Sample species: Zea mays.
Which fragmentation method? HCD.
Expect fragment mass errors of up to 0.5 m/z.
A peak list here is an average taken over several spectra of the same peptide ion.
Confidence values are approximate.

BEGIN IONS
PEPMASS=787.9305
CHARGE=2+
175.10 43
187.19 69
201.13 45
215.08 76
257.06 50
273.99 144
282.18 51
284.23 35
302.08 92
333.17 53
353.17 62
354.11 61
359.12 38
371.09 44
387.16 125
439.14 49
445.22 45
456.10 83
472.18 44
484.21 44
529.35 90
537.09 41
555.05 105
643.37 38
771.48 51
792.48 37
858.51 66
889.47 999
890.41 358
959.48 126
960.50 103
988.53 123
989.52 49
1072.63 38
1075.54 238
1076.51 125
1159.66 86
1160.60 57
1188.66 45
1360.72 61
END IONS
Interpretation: LTGDLSVPAGQITFR [99%]
Formula: C70H115N19O22; Share of listed intensity explained: 64%
Peak identities: y1 = 175.10 | a2 = 187.19 | b2 = 215.08 | a4 = 359.12 | b4 = 387.16 | y8++ = 445.22 | a5 = 472.18 | y10-H2O++ = 529.35 | y12-H2O++ = 643.37 | y7 = 792.48 | y8 = 889.47 | y8 13C = 890.41 | y9 = 988.53 | y9 13C = 989.52 | y10 = 1075.54 | y10 13C = 1076.51 | y11 = 1188.66 | y13 = 1360.72